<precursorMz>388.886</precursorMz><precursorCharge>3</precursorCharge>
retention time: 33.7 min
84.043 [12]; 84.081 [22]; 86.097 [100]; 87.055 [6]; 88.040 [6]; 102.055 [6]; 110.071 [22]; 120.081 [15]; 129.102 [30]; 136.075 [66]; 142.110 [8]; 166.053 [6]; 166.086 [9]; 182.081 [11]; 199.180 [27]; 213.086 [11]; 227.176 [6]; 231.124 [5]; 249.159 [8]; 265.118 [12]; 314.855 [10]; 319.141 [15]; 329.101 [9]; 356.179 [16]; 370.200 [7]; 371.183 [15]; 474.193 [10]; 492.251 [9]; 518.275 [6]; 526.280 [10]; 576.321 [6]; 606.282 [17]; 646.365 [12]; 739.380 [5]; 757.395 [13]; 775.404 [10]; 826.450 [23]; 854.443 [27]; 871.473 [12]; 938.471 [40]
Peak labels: 182.081: y1 +Y, 319.141: y2 +H, 518.275: y4 +AK, 646.365: y5 +K, 775.404: y6 +E, 938.471: y7 +Y, 526.280: y8^2 +I, 227.176: b2 +LI, 757.395: y6-18, 199.180: a2, 84.043: immonium E-18, 84.081: immonium K-17, 86.097: immonium L/I, 102.055: immonium E, 110.071: immonium H, 136.075: immonium Y
Top hit: LIYEKAKHY
Conf.: 99%
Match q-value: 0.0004 | From protein: Large ribosomal subunit protein uL30 (RPL7, P18124) | Protein positions: 49-57 | Organism: Homo sapiens | Observed mass: 1163.636 Da | Residues whose order the peaks leave open: A6-K7

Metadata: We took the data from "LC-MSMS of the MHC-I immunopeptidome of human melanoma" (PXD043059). Organism: Homo sapiens. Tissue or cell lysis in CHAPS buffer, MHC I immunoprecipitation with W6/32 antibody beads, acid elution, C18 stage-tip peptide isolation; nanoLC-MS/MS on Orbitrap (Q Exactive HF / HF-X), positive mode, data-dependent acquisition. Sample details: extract: MHC class I immunoprecipitated peptides. Which protease was used? None; the peptides were measured undigested.